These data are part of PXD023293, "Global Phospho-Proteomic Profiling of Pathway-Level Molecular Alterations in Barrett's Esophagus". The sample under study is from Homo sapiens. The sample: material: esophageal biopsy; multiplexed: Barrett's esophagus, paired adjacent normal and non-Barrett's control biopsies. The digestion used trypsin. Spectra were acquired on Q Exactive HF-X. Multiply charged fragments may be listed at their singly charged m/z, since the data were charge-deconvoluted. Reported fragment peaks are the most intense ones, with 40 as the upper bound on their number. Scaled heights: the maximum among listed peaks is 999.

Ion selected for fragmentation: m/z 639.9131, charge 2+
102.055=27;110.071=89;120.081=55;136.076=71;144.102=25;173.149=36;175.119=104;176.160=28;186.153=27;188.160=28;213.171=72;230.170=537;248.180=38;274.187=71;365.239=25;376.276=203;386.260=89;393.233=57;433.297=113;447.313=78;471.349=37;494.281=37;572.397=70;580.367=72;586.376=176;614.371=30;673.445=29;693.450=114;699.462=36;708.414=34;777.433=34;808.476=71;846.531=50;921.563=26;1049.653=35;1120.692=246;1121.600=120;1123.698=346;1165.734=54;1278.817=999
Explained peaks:
ion	m/z
y1+ +K(+229.16)	376.276
y2+ +G	433.297
y3+ +F	580.367
y4+ +L	693.450
y5+ +D	808.476
y6+ +K(+229.16)	1165.734
b2+ +LK(+229.16)	471.349
b3+ +D	586.376
b4+ +L	699.462
b5+ +F	846.531
parent+	1278.817
F immonium	120.081
intact tag	230.170
Possible identities: {"LK(+229.16)DLFGK(+229.16)": 0.99}
Elemental formula: C55[13C]8H105N11[15N]2O14
Calculated monoisotopic mass: 1277.8113 Da
Share of listed intensity explained: 57%
Backbone bonds with an ion: 6 of 6
Order not shown by the fragments: none